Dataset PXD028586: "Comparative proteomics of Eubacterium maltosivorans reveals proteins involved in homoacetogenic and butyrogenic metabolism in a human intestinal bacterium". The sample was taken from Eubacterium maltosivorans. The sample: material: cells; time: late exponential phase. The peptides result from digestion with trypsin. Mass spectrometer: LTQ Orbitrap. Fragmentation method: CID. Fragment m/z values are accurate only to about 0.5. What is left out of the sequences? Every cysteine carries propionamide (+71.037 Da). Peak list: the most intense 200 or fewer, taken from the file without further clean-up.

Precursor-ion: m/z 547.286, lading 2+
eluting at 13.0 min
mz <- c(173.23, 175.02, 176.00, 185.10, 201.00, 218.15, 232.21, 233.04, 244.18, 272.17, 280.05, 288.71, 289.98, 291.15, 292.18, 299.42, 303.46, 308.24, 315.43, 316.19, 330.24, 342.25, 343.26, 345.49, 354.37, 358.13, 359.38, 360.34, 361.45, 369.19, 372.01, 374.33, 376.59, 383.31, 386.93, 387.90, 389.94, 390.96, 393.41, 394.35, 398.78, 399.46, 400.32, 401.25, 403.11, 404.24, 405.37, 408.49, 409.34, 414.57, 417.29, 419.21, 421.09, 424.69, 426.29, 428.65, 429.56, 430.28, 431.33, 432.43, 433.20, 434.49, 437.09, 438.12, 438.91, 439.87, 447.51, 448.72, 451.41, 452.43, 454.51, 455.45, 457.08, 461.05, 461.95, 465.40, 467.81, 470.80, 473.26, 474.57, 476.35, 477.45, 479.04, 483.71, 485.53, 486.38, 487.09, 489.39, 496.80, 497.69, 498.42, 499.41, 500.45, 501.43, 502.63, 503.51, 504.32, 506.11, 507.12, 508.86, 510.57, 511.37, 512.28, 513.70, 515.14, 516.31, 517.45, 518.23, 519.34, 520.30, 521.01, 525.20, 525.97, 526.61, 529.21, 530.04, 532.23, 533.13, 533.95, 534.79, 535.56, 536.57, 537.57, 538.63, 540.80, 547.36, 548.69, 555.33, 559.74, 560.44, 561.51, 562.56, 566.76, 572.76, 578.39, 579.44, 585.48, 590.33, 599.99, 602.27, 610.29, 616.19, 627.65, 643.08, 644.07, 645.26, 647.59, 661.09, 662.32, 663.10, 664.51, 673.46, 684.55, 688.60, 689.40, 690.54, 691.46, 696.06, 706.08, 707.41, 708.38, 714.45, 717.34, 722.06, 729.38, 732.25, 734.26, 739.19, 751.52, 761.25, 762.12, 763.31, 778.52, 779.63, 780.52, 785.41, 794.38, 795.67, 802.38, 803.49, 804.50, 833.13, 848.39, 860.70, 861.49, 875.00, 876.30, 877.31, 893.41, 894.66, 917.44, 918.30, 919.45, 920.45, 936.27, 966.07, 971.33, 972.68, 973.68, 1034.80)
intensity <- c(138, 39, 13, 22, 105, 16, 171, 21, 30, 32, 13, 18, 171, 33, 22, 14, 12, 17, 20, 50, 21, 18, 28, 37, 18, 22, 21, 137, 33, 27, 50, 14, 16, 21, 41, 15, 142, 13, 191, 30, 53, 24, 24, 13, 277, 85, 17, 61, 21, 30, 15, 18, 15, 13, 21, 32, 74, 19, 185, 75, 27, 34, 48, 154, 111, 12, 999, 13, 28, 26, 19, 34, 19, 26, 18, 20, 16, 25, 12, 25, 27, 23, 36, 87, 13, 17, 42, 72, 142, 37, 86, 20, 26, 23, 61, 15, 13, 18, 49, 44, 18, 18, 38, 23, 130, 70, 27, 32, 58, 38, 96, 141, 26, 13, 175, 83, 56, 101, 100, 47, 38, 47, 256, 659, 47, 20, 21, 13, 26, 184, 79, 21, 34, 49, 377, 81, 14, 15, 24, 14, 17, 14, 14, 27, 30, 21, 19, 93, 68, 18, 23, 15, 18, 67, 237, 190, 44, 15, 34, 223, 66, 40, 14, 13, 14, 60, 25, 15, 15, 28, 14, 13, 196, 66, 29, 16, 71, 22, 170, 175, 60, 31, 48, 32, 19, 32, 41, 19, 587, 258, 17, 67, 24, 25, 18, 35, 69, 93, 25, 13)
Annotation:
* 393.41 = y3 +FAR
* 578.39 = y5 +GK
* 289.98 = y5^2+
* 707.41 = y6 +E
* 778.52 = y7 +A
* 389.94 = y7^2+
* 893.41 = y8 +D
* 447.51 = y8^2+
* 496.80 = y9^2+ +V
* 201.00 = b2 +TV
* 316.19 = b3 +D
* 848.39 = b8
* 689.40 = y6-18
* 369.19 = b4-18
* 173.23 = a2
* 538.63 = prec-18^2+
* 394.35 = y3 isotope
* 579.44 = y5 isotope
* 708.38 = y6 isotope
* 779.63 = y7 isotope
Peptide: TVDAEGKFAR (confidence 0.99)
Mods: none
Chemical formula: C47H76N14O16
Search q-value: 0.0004
Protein's organism: Eubacterium maltosivorans
Order not fixed by the main ion series: G6-K7, A9-R10